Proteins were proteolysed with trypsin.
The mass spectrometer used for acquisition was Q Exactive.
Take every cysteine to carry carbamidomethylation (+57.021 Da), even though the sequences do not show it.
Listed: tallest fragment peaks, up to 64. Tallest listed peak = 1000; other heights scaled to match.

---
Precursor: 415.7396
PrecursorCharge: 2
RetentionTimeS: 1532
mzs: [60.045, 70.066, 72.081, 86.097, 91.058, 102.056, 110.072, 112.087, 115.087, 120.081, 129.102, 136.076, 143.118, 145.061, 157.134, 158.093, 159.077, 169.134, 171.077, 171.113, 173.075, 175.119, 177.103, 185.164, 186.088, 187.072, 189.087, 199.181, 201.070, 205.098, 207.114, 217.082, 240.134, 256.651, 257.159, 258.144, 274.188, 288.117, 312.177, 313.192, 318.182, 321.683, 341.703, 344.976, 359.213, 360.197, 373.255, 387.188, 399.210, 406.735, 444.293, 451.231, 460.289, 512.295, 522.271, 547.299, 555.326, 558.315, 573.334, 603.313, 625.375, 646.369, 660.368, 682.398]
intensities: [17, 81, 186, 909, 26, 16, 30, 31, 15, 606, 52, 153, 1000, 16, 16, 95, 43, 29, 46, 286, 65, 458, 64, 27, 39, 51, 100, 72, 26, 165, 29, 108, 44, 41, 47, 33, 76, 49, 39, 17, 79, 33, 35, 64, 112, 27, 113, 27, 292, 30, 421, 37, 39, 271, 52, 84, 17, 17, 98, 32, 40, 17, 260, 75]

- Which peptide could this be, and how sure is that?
  GLSEAVVR (near certain, 99%)

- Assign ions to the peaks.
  {"a2": 143.118, "imm L/I": 86.097, "y1": 175.119, "y4": 444.293, "b2": 171.113, "y6": 660.368, "imm V": 72.081, "y3": 373.255, "SE internal": 217.082, "SE-CO internal": 189.087, "y5": 573.334, "y1-NH3": 158.093, "y2": 274.188, "SEA internal": 288.117, "y2-NH3": 257.159, "b3-H2O": 240.134, "b3": 258.144, "y6-H2O^2": 321.683, "imm R-NH3": 112.087, "precursor-H2O^2": 406.735, "b4": 387.188, "y5-H2O": 555.326, "imm S": 60.045, "imm E": 102.056}
Further peaks fit a co-eluting peptide: FGLISHR (2+), giving b2 205.098, y2 312.177, b3 318.182, y3 399.210, y4 512.295, y5 625.375, y6 682.398